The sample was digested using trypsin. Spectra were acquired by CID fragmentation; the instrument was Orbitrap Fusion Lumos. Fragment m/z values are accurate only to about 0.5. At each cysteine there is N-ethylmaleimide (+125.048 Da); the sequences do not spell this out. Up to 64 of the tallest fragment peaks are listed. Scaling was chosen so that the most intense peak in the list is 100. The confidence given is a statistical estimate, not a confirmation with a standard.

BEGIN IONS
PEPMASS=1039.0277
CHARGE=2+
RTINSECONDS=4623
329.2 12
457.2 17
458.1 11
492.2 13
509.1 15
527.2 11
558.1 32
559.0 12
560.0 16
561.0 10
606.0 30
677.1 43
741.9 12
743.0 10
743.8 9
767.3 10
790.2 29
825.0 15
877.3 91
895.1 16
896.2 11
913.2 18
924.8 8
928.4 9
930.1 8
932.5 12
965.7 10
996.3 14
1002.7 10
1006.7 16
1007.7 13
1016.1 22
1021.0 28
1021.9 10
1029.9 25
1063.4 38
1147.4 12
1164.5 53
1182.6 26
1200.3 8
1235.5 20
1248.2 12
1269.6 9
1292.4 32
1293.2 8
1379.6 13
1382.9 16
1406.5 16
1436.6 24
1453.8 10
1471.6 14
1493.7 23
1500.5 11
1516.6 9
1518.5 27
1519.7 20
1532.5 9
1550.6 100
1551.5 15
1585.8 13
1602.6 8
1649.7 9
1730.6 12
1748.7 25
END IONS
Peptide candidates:
* VLNTVGGGSGATWSLANYGPR [99%]
Calculated mass: 2076.0389 Da
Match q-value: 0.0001
Observed mass: 2076.041 Da
Stretches of unproven order: V1-T4, G19-R21
Fragment annotation: 329.2 is y3 | 492.2 is y4 | 509.1 is b5-H2O | 527.2 is b5 | 606.0 is y5 | 677.1 is y6 | 767.3 is b9-H2O | 790.2 is y7 | 877.3 is y8 | 913.2 is b11 | 996.3 is b12-H2O | 1029.9 is prec-H2O^2 | 1063.4 is y9 | 1147.4 is y10-NH3 | 1164.5 is y10 | 1200.3 is b13 | 1235.5 is y11 | 1269.6 is b14-H2O | 1292.4 is y12 | 1293.2 is y12 M+1 | 1379.6 is y13 | 1436.6 is y14 | 1471.6 is b16 | 1493.7 is y15 | 1550.6 is y16 | 1551.5 is y16 M+1 | 1585.8 is b17 | 1649.7 is y17 | 1730.6 is b18-H2O | 1748.7 is b18